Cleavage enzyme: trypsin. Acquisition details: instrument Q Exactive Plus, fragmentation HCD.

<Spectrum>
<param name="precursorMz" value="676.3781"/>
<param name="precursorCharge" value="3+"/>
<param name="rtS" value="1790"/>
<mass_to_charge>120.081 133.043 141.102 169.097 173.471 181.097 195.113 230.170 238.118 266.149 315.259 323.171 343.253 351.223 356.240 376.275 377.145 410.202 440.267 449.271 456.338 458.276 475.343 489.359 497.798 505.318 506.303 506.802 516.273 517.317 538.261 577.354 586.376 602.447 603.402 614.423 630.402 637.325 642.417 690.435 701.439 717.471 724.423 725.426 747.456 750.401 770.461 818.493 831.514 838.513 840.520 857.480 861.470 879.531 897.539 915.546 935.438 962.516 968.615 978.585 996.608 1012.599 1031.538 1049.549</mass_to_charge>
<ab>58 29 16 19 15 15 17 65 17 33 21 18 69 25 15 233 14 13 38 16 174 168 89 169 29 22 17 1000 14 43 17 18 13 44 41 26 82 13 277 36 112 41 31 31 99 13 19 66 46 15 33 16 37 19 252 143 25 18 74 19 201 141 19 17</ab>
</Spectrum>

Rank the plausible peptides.
[+229.1629]-SVTIAC[+57.0215]TSFNDILK[+229.1629] - almost certain

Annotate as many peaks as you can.
y1	376.275
y2	489.359
b5	701.439
b4	630.402
cleaved tag	230.170
imm. F	120.081
y5	831.514
y3	602.447
b3	517.317
y4	717.471
b6	861.470
imm. C(cam)	133.043
y6	978.585
b8-H2O	1031.538
b7	962.516
b8	1049.549
internal FND	377.145

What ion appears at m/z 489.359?
The ion observed at m/z 489.359 is y2. It represents the last 2 residues (LK), charge 1+.

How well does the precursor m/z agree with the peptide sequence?
Taking 676.3798 as the calculated m/z, the error equals -2.5 ppm.

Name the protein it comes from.
Nuclease-like protein (CTHT_0061690, G0SFD8, Chaetomium thermophilum), residues 265 to 278.